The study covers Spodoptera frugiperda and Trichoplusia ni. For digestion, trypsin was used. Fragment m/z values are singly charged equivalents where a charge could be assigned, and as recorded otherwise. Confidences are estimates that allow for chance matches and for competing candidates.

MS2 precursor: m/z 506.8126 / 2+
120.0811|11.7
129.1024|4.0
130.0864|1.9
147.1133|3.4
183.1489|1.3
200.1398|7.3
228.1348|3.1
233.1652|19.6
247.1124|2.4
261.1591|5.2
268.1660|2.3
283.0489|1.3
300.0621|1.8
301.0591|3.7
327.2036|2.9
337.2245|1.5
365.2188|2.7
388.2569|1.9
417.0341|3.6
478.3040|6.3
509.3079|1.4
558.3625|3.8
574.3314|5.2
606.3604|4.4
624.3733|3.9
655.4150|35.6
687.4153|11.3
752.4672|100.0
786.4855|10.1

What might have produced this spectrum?
FLPPGIIQK (prob. 0.99)

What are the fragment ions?
120.0811 -> imm F; 129.1024 -> y1-H2O; 130.0864 -> y1-NH3; 147.1133 -> y1; 233.1652 -> a2; 261.1591 -> b2; 268.1660 -> internal PGI; 365.2188 -> internal LPPG; 388.2569 -> y3; 478.3040 -> internal PPGII; 509.3079 -> internal PGIIQ; 558.3625 -> y5; 606.3604 -> internal PPGIIQ; 655.4150 -> y6; 752.4672 -> y7

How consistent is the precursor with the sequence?
The m/z calculates to 506.8131, so the error is -1.0 ppm.

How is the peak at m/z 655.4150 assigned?
The m/z 655.4150 peak is y6, meaning the last 6 residues (PGIIQK), charge 1+.